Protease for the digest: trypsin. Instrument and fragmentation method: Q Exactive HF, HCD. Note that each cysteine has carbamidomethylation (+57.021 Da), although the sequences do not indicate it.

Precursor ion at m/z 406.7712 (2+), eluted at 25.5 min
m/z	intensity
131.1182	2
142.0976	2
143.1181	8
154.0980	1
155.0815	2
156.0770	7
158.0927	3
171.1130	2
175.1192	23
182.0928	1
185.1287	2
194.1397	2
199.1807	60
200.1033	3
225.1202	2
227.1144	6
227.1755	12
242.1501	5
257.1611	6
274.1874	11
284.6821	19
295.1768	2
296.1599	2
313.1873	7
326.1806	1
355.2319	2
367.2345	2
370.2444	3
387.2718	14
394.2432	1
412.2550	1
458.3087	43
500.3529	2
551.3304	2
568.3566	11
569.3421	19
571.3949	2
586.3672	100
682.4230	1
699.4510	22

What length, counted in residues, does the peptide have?
Length: 7 residues.

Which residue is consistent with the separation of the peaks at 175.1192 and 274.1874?
A difference of 99.0682 is observed; it matches valine (V), residue mass 99.0684.

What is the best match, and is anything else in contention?
LLQALVR, probability 0.99

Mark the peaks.
158.0927 is y1-NH3; 175.1192 is y1; 185.1287 is int(AL); 199.1807 is a2; 200.1033 is int(QA); 227.1755 is b2; 242.1501 is int(LQ); 257.1611 is y2-NH3; 274.1874 is y2; 313.1873 is int(LQA); 355.2319 is b3; 370.2444 is y3-NH3; 387.2718 is y3; 412.2550 is int(QALV); 458.3087 is y4; 569.3421 is y5-NH3; 586.3672 is y5; 682.4230 is y6-NH3; 699.4510 is y6

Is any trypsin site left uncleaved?
Missed sites: 0.

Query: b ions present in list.
b2 and b3.

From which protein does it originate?
Complement C4-A (C4A, P0C0L4), residues 385 to 391 (not unique: other genes encoding it, 2).